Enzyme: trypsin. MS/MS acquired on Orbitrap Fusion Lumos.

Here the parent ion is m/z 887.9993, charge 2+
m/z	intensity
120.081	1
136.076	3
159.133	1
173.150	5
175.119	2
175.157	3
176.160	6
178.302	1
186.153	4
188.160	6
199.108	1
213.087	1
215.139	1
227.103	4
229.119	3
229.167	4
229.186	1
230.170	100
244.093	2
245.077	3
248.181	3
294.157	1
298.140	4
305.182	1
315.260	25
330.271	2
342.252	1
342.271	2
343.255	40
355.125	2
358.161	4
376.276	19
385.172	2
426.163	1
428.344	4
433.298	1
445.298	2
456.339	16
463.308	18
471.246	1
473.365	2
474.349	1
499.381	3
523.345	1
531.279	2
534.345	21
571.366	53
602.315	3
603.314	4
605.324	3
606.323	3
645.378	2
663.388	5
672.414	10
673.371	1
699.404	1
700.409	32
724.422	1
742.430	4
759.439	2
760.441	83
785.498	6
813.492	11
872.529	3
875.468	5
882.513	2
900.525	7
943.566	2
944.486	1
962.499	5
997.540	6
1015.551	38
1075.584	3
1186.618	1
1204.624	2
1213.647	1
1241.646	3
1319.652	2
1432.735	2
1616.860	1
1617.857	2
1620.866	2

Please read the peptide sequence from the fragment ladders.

For precursor m/z 887.9993 and charge 2+: neutral mass 1773.984 Da.

y ions read from the C-terminal end; the starting point is water plus a proton (19.018):
y1 376.276: +357.258 = K(+229.16)
y2 463.308: +87.032 = S
y3 534.345: +71.037 = A
y4 663.388: +129.043 = E
y5 760.441: +97.053 = P
y6 875.468: +115.027 = D
y7 962.499: +87.031 = S
y8 1075.584: +113.085 = L/I
y9 1204.624: +129.040 = E
y10 1319.652: +115.028 = D
y11 1432.735: +113.083 = L/I
Final y -> MH+: 342.26 = L/I with the terminal +229.16

b ladder from the N-terminus, baseline proton = 1.007:
b1 343.255: +342.248 = L/I with the terminal +229.16
b2 456.339: +113.084 = L/I
b3 571.366: +115.027 = D
b4 700.409: +129.043 = E
b5 813.492: +113.083 = L/I
b6 900.525: +87.033 = S
b7 1015.551: +115.026 = D
b9 1241.646: +226.095 = a gap (could be E + P, in either order)
From the final b ion to the whole peptide (MH+ minus water): 515.33 = an open gap

Answer: the peptide is [+229.1629]-LLDELSDPEASK[+229.1629], with calculated mass 1773.977 Da. The steps do not tell L from I, so the letters chosen there are not shown by the ladders.

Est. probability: 0.99
Peaks accounted for: 376.276 [y1]; 463.308 [y2]; 534.345 [y3]; 663.388 [y4]; 760.441 [y5]; 875.468 [y6]; 962.499 [y7]; 1075.584 [y8]; 1204.624 [y9]; 1319.652 [y10]; 1432.735 [y11]; 343.255 [b1]; 456.339 [b2]; 571.366 [b3]; 700.409 [b4]; 813.492 [b5]; 900.525 [b6]; 1015.551 [b7]; 1241.646 [b9]; 445.298 [y2-H2O]; 645.378 [y4-H2O]; 742.430 [y5-H2O]; 944.486 [y7-H2O]; 1186.618 [y9-H2O]; 882.513 [b6-H2O]; 997.540 [b7-H2O]; 315.260 [a1]; 428.344 [a2]; 672.414 [a4]; 785.498 [a5]; 872.529 [a6]; 1213.647 [a9]; 199.108 [PE-CO internal]; 213.087 [DP internal]; 227.103 [PE internal]; 229.119 [LD internal]; 245.077 [DE internal]; 298.140 [PEA internal]; 358.161 [LDE internal]; 385.172 [PEAS internal]; 471.246 [LDEL internal]; 230.170 [cleaved tag]